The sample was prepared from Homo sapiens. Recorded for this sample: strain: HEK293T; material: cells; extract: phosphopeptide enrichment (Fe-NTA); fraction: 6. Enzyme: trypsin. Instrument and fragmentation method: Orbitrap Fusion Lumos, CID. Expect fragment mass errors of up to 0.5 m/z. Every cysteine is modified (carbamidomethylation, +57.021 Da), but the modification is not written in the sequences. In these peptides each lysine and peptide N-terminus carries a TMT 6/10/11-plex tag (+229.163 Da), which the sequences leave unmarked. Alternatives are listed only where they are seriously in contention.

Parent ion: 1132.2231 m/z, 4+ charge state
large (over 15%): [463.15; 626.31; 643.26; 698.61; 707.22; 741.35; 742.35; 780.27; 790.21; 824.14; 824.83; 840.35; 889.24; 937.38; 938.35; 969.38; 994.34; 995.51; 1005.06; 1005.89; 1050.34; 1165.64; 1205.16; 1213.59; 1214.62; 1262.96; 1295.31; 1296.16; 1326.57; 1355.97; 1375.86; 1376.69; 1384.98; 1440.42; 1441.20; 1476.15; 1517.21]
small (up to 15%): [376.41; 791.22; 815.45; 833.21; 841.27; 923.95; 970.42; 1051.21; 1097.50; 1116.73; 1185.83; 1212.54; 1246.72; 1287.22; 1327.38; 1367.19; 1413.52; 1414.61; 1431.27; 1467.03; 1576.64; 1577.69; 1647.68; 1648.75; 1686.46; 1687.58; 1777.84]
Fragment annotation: 463.15 y2 | 626.31 y3 | 643.26 b4 | 741.35 y4 | 742.35 y4 isotope | 790.21 b5 | 791.22 b5 isotope | 833.21 y12^2+ | 840.35 y5 | 841.27 y5 isotope | 937.38 b6 | 938.35 b6 isotope | 969.38 y6 | 970.42 y6 isotope | 994.34 b7 | 1097.50 a8 | 1165.64 y18^2+ | 1212.54 b9 | 1213.59 y8 | 1246.72 y20-H3PO4^2+ | 1295.31 y20^2+ | 1326.57 b10 | 1327.38 b10 isotope | 1375.86 y21^2+ | 1413.52 b11 | 1414.61 b11 isotope | 1440.42 y22^2+ | 1576.64 b12 | 1647.68 b13
Call: QLGDFFGMSNSYAECYPATMDDMAVDS[Phospho]DEEVDYSK
Posterior probability: 0.85
Competing matches: QLGDFFGMSNSYAECYPAT[Phospho]MDDMAVDSDEEVDYSK, 0.10
These differ only in where the modification sits.
Monoisotopic mass: 4524.8713 Da
Share of listed intensity explained: 44%
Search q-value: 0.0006
From protein: Protein Red (IK, Q13123)
Residues: 434-468
Organism: Homo sapiens
Order not fixed by the main ion series: Q1-D4, M8-S9, Y16-P17, A18-M23, A24-S27, D28-E29, S34-K35